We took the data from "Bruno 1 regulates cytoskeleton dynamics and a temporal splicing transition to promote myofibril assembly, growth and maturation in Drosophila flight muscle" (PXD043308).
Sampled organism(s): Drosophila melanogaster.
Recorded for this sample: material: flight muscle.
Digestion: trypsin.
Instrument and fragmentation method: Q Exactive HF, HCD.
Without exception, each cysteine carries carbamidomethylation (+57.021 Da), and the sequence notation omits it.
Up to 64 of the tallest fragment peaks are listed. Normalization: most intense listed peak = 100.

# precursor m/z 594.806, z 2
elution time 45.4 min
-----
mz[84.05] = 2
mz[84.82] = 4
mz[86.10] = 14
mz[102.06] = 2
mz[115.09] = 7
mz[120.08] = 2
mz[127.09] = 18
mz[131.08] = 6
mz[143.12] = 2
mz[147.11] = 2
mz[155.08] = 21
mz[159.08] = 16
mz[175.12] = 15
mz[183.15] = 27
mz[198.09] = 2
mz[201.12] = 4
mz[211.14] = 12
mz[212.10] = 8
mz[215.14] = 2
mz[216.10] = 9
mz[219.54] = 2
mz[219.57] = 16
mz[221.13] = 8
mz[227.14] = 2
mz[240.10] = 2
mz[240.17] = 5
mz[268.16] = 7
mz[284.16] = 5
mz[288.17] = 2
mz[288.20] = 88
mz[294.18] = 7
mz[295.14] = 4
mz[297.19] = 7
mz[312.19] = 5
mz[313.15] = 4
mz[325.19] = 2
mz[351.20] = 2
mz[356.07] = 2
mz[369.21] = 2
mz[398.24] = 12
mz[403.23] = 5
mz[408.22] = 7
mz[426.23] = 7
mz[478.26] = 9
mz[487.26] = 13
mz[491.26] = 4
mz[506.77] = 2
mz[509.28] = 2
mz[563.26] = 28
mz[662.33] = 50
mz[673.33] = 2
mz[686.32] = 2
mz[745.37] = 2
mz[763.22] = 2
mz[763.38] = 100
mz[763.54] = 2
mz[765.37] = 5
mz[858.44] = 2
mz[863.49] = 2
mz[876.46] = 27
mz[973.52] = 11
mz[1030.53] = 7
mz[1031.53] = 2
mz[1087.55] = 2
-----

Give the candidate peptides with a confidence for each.
TGGPLTVCDIR
Probability: 99%

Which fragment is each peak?
86.10 → imm. L/I
127.09 → internal-GP-CO
131.08 → a2
155.08 → internal-GP
159.08 → b2
175.12 → y1
183.15 → internal-PL-CO
198.09 → b3-H2O
201.12 → internal-TV
211.14 → internal-PL
212.10 → internal-GGP
215.14 → internal-LT
216.10 → b3
268.16 → internal-GPL
288.20 → y2
294.18 → internal-PLT-H2O
295.14 → b4-H2O
312.19 → internal-PLT
313.15 → b4
325.19 → internal-GGPL
369.21 → internal-GPLT
398.24 → a5
403.23 → y3
408.22 → b5-H2O
426.23 → b5
478.26 → y8-H2O++
487.26 → y8++
506.77 → y9-H2O++
509.28 → b6-H2O
563.26 → y4
662.33 → y5
686.32 → internal-PLTVCD
745.37 → y6-H2O
763.38 → y6
858.44 → y7-H2O
876.46 → y7
973.52 → y8
1030.53 → y9
1087.55 → y10

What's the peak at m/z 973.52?
Ion: y8. m/z: 973.52. Corresponds to the last 8 residues (PLTVCDIR), charge 1+.

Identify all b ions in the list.
b2, b3, b4 and b5.

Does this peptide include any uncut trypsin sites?
Count: 0.